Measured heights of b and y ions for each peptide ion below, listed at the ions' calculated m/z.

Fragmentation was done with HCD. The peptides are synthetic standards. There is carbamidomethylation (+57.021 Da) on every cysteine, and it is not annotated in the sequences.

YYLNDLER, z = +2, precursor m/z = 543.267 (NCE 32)
[175.119,800] (y(1)); [304.162,300] (y(2)); [327.134,1700] (b(2)); [417.246,1400] (y(3)); [532.273,900] (y(4));
[646.315,4299] (y(5)); [759.400,10000] (y(6)); [922.463,2600] (y(7))

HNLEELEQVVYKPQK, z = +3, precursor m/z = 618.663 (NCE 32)
[147.113,900] (y(1)); [252.109,2200] (b(2)); [275.171,400] (y(2)); [312.143,500] (b(5)^2); [332.195,400] (y(5)^2);
[365.193,1000] (b(3)); [368.685,1100] (b(6)^2); [372.224,10000] (y(3)); [381.729,1400] (y(6)^2); [431.263,800] (y(7)^2);
[433.206,2300] (b(7)^2); [494.236,2100] (b(4)); [495.293,300] (y(8)^2); [497.235,600] (b(8)^2); [500.319,2700] (y(4));
[546.770,500] (b(9)^2); [559.814,100] (y(9)^2); [596.304,100] (b(10)^2); [616.356,400] (y(10)^2); [623.278,8799] (b(5));
[663.382,6099] (y(5)); [736.362,7900] (b(6)); [762.451,8999] (y(6)); [801.940,400] (y(13)^2); [854.439,100] (b(14)^2);
[858.962,600] (y(14)^2); [861.519,4099] (y(7)); [865.405,5601] (b(7)); [989.578,1500] (y(8)); [993.464,5098] (b(8));
[1092.532,1500] (b(9)); [1118.620,500] (y(9)); [1191.600,400] (b(10))

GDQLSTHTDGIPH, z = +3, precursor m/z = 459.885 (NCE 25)
[156.077,1200] (y(1)); [173.056,3000] (b(2)); [253.130,4099] (y(2)); [301.114,2800] (b(3)); [320.158,100] (y(6)^2);
[388.688,1700] (y(7)^2); [414.198,500] (b(4)); [423.235,500] (y(4)); [439.212,2200] (y(8)^2); [482.728,10000] (y(9)^2);
[538.262,300] (y(5)); [539.270,6499] (y(10)^2); [603.299,1600] (y(11)^2); [639.310,500] (y(6)); [776.369,100] (y(7))

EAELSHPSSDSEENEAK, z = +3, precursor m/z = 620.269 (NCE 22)
[147.113,300] (y(1)); [201.087,700] (b(2)); [218.150,600] (y(2)); [295.643,100] (y(5)^2); [330.130,300] (b(3));
[347.193,100] (y(3)); [360.164,300] (y(6)^2); [403.680,1200] (y(7)^2); [504.709,200] (y(9)^2); [590.278,2600] (y(5));
[596.752,1200] (y(11)^2); [665.281,1300] (y(12)^2); [699.786,1700] (b(13)^2); [708.797,10000] (y(13)^2); [719.321,1400] (y(6));
[765.339,5698] (y(14)^2); [806.353,1300] (y(7)); [829.861,3301] (y(15)^2); [865.379,400] (y(16)^2); [921.380,500] (y(8));
[1008.412,200] (y(9)); [1192.496,600] (y(11))

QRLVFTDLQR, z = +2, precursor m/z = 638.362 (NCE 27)
[175.119,2300] (y(1)); [285.167,1200] (b(2)); [303.178,400] (y(2)); [398.251,200] (b(3)); [416.262,10000] (y(3));
[430.735,200] (b(7)^2); [487.277,200] (b(8)^2); [497.319,600] (b(4)); [531.289,400] (y(4)); [574.333,300] (y(9)^2);
[632.336,800] (y(5)); [644.388,400] (b(5)); [745.436,300] (b(6)); [779.405,1600] (y(6)); [860.462,8599] (b(7));
[878.473,700] (y(7)); [973.547,600] (b(8)); [991.557,1700] (y(8)); [1101.605,1400] (b(9))

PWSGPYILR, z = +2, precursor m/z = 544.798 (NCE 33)
[175.119,1400] (y(1)); [284.139,2900] (b(2)); [288.203,400] (y(2)); [331.205,100] (y(5)^2); [371.171,500] (b(3));
[401.287,100] (y(3)); [403.232,300] (y(7)^2); [428.193,200] (b(4)); [661.403,900] (y(5)); [718.425,2400] (y(6));
[805.457,10000] (y(7)); [991.536,3501] (y(8))

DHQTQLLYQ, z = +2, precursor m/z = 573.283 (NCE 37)
[147.076,6802] (y(1)); [253.093,3101] (b(2)); [305.633,700] (b(5)^2); [310.140,1400] (y(2)); [362.175,400] (b(6)^2);
[381.152,3401] (b(3)); [482.199,1899] (b(4)); [610.258,7998] (b(5)); [723.342,10000] (b(6)); [836.426,3301] (b(7))

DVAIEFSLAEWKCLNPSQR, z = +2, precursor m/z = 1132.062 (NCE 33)
[175.119,1600] (y(1)); [215.103,4099] (b(2)); [286.140,10000] (b(3)); [390.210,400] (y(3)); [399.224,3301] (b(4));
[487.262,6899] (y(4)); [528.266,2600] (b(5)); [601.305,3201] (y(5)); [675.335,700] (b(6)); [714.389,2200] (y(6));
[762.367,1300] (b(7)); [794.899,600] (y(13)^2); [868.433,2600] (y(14)^2); [874.420,6602] (y(7)); [932.954,1500] (y(15)^2);
[946.488,1600] (b(9)); [989.496,1200] (y(16)^2); [1002.515,5298] (y(8)); [1025.015,1200] (y(17)^2); [1074.549,1300] (y(18)^2);
[1075.531,600] (b(10)); [1188.594,6299] (y(9)); [1317.637,4199] (y(10)); [1388.674,5898] (y(11)); [1389.705,1801] (b(12));
[1501.758,2200] (y(12)); [1588.790,2600] (y(13)); [1735.858,600] (y(14))

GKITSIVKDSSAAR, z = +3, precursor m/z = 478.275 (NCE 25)
[186.124,3201] (b(2)); [299.208,800] (b(3)); [367.693,1200] (y(7)^2); [417.227,400] (y(8)^2); [471.785,800] (b(9)^2);
[473.769,800] (y(9)^2); [491.257,800] (y(5)); [517.285,1600] (y(10)^2); [567.809,5601] (y(11)^2); [600.372,400] (b(6));
[606.284,2000] (y(6)); [624.351,10000] (y(12)^2); [699.440,400] (b(7)); [734.379,800] (y(7))

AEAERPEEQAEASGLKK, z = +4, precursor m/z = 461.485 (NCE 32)
[147.113,1846] (y(1)); [201.087,10000] (b(2)); [266.676,1077] (y(5)^2); [272.124,615] (b(3)); [275.208,2922] (y(2));
[302.195,1384] (y(6)^2); [366.716,461] (y(7)^2); [388.292,615] (y(3)); [402.235,1077] (y(8)^2); [429.558,154] (y(12)^3);
[445.313,2769] (y(4)); [456.707,1077] (b(8)^2); [520.736,2153] (b(9)^2); [524.606,308] (y(14)^3); [532.345,6152] (y(5));
[548.285,1538] (y(15)^3); [556.254,769] (b(10)^2); [557.268,615] (b(5)); [603.382,10000] (y(6)); [643.833,461] (y(12)^2);
[656.294,154] (b(12)^2); [721.884,461] (y(13)^2); [732.425,6616] (y(7)); [783.363,308] (b(7)); [786.405,923] (y(14)^2);
[803.462,4768] (y(8)); [821.923,308] (y(15)^2); [912.406,1846] (b(8)); [931.521,308] (y(9)); [1040.464,1538] (b(9));
[1111.501,154] (b(10))

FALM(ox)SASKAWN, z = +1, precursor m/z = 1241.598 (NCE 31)
[219.113,1772] (b(2)); [319.140,1266] (y(2)); [332.197,2659] (b(3)); [479.232,3037] (b(4)); [518.272,4810] (y(4));
[566.264,1013] (b(5)); [605.304,5947] (y(5)); [637.301,2405] (b(6)); [676.341,2025] (y(6)); [724.333,1013] (b(7));
[763.373,2279] (y(7)); [852.428,2405] (b(8)); [923.466,10000] (b(9)); [1109.545,4431] (b(10))

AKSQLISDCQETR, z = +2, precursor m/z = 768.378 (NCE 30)
[175.119,700] (y(1)); [200.139,3601] (b(2)); [276.167,1700] (y(2)); [287.171,600] (b(3)); [415.230,600] (b(4));
[528.314,1300] (b(5)); [641.398,1600] (b(6)); [693.298,2500] (y(5)); [732.859,1400] (y(12)^2); [808.325,1500] (y(6));
[843.457,400] (b(8)); [895.357,10000] (y(7)); [1008.441,7798] (y(8)); [1121.526,4399] (y(9)); [1249.584,1400] (y(10));
[1336.616,6001] (y(11))